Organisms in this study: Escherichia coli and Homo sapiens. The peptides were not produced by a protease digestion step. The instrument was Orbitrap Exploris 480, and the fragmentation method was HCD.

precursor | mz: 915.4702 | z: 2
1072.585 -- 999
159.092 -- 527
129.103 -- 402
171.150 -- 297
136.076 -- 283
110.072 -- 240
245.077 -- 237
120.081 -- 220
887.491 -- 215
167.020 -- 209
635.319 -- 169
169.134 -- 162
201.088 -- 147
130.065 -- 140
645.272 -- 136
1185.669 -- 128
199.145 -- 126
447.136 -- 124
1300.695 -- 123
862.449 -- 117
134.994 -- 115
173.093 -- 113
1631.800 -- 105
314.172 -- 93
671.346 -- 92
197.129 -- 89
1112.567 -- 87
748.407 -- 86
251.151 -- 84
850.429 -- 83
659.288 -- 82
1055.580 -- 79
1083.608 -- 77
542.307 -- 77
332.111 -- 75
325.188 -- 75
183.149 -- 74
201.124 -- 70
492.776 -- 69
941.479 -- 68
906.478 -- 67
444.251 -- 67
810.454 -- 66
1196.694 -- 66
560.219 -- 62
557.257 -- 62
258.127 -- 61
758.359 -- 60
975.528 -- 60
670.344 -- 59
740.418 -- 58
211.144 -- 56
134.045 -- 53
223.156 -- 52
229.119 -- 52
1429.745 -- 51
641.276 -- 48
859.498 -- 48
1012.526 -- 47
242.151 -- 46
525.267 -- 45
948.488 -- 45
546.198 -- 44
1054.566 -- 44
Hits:
- VVDSEDLPLNISREML [99%]
Elemental formula: C78H132N20O28S
Monoisotopic mass: 1828.9241 Da
Intensity explained: 36%
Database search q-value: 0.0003
Precursor neutral mass: 1828.926 Da
Order not fixed by the main ion series: S12-L16
Interpreted peaks: 1072.585 y9 | 171.150 a2 | 635.319 y5 | 645.272 b6 | 1185.669 y10 | 199.145 b2 | 447.136 int. DSED | 1300.695 y11 | 862.449 y7 | 1631.800 y14 | 314.172 b3 | 748.407 y6 | 332.111 int. DSE | 325.188 int. PLN | 758.359 b7 | 975.528 y8 | 1429.745 y12 | 1054.566 y9-H2O